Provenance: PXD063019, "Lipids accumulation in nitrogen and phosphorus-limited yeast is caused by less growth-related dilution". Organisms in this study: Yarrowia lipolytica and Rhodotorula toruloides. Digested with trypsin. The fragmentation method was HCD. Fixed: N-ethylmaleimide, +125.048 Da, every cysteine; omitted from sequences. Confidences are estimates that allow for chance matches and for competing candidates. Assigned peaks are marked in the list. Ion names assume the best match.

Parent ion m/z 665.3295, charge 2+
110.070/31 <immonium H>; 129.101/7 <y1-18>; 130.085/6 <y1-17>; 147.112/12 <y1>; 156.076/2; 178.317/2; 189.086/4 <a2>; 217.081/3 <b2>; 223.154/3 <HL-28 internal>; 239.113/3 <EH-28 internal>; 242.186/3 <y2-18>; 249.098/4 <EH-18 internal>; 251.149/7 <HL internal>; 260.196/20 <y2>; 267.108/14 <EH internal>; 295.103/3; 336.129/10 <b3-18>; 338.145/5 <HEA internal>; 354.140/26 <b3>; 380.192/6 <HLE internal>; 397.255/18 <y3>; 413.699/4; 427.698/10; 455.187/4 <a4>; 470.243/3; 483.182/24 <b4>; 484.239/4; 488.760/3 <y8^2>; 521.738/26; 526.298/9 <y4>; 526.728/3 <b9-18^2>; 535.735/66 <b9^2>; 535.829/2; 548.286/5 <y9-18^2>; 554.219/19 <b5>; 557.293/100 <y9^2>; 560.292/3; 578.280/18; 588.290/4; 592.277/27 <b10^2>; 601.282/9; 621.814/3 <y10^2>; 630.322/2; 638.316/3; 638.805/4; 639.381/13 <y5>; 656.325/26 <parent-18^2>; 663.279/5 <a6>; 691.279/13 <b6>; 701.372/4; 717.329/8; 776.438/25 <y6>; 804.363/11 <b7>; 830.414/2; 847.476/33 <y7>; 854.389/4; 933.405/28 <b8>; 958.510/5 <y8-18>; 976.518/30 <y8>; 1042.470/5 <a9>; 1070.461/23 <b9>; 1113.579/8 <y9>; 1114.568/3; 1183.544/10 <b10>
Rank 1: SEHEAHLEHIK - high, 99%
Precursor mass error: -2.2 ppm | Bonds covered: 10 of 10